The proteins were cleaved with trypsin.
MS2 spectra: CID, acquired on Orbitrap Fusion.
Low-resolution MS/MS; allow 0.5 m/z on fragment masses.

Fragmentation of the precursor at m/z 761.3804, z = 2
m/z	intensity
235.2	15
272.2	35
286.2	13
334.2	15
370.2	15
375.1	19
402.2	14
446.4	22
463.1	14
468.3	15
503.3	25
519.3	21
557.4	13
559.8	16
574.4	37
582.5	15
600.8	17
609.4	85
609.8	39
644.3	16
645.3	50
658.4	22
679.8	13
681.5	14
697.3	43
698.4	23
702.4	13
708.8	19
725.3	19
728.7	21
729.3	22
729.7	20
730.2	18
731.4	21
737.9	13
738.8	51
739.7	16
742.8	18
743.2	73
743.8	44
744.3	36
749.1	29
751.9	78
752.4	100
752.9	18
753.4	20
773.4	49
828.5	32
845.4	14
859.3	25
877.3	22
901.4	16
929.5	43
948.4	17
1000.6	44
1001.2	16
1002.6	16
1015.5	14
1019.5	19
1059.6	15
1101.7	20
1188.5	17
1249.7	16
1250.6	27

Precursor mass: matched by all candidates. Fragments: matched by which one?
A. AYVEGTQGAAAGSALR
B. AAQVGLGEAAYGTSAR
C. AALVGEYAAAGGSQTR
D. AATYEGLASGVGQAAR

It is A, AYVEGTQGAAAGSALR. Matched fragment ions of the b and y series: 17 for A, 3 for B, 0 for C and 2 for D.

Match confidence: confident, 99%
Fragment ions:
mz,ion
235.2,b2
334.2,b3
446.4,y4
463.1,b4
503.3,y5
557.4,y6-NH3
574.4,y6
644.3,y14(2+)
645.3,y7
731.4,b7-H2O
749.1,b7
752.4,p-H2O(2+)
773.4,y9
859.3,b9-H2O
877.3,b9
901.4,y10
948.4,b10
1002.6,y11
1019.5,b11
1059.6,y12
1188.5,y13